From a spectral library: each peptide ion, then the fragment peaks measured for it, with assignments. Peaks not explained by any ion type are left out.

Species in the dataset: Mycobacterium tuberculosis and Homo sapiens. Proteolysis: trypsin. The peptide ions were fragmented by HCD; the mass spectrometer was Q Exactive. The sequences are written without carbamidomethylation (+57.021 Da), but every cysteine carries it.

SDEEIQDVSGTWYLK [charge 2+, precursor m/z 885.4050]
101.071 / 23% "immonium Q"
102.055 / 28% "immonium E"
129.102 / 34% "y1-18"
130.086 / 25% "y1-17"
136.075 / 37% "immonium Y"
147.112 / 51% "y1"
159.091 / 37% "immonium W"
175.071 / 26% "a2"
203.065 / 100% "b2"
241.081 / 35% "EE-18 internal"
259.091 / 75% "EE internal"
260.195 / 31% "y2"
332.108 / 86% "b3"
374.117 / 22% "DEE internal"
423.259 / 36% "y3"
433.156 / 18% "a4"
443.138 / 20% "b4-18"
461.150 / 96% "b4"
609.337 / 37% "y4"
767.410 / 27% "y6"
854.438 / 62% "y7"
953.513 / 33% "y8"
1068.535 / 52% "y9"
1179.563 / 31% "y10-17"
1196.590 / 58% "y10"
Posterior probability: 0.90

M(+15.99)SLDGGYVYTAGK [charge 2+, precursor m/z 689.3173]
115.050 / 15% "GG internal"
129.102 / 67% "y1-18"
130.086 / 26% "y1-17"
136.075 / 91% "immonium Y"
147.112 / 46% "y1"
171.076 / 33% "b2-64"
173.128 / 16% "SL-28 internal"
183.112 / 14% "SL-18 internal"
186.122 / 12% "y2-18"
201.123 / 30% "SL internal"
204.133 / 48% "y2"
207.079 / 59% "a2"
230.076 / 14% "DGG internal"
235.073 / 100% "b2"
275.170 / 46% "y3"
278.112 / 13% "GGY internal"
284.160 / 27% "b3-64"
330.148 / 18% "b3-18"
348.158 / 42% "b3"
376.217 / 59% "y4"
393.136 / 27% "DGGY internal"
539.280 / 69% "y5"
638.350 / 27% "y6"
801.408 / 14% "y7"
915.454 / 46% "y9"
1030.478 / 56% "y10"
1143.557 / 18% "y11"
Posterior probability: 0.99

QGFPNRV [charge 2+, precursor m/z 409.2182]
101.071 / 11% "a1"
112.087 / 9% "immonium R-17"
120.081 / 100% "immonium F"
158.092 / 12% "a2"
168.076 / 30% "b2-18"
169.061 / 6% "b2-17"
212.103 / 7% "PN internal"
243.145 / 14% "y4^2"
274.187 / 7% "y2"
350.679 / 19% "b6^2"
388.229 / 19% "y3"
400.213 / 9% "precursor-18^2"
468.254 / 7% "y4-17"
485.281 / 53% "y4"
632.349 / 12% "y5"
689.370 / 7% "y6"
Posterior probability: 0.99

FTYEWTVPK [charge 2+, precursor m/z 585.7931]
120.081 / 100% "immonium F"
129.102 / 25% "y1-18"
130.086 / 9% "y1-17"
136.075 / 52% "immonium Y"
147.112 / 21% "y1"
159.091 / 47% "immonium W"
173.128 / 9% "TV-28 internal"
197.128 / 10% "VP internal"
201.122 / 7% "TV internal"
221.127 / 21% "a2"
226.154 / 7% "y2-18"
237.123 / 7% "TY-28 internal"
244.165 / 39% "y2"
249.122 / 9% "b2"
265.116 / 7% "TY internal"
293.112 / 7% "YE internal"
630.358 / 6% "y5"
922.466 / 6% "y7"
Posterior probability: 0.99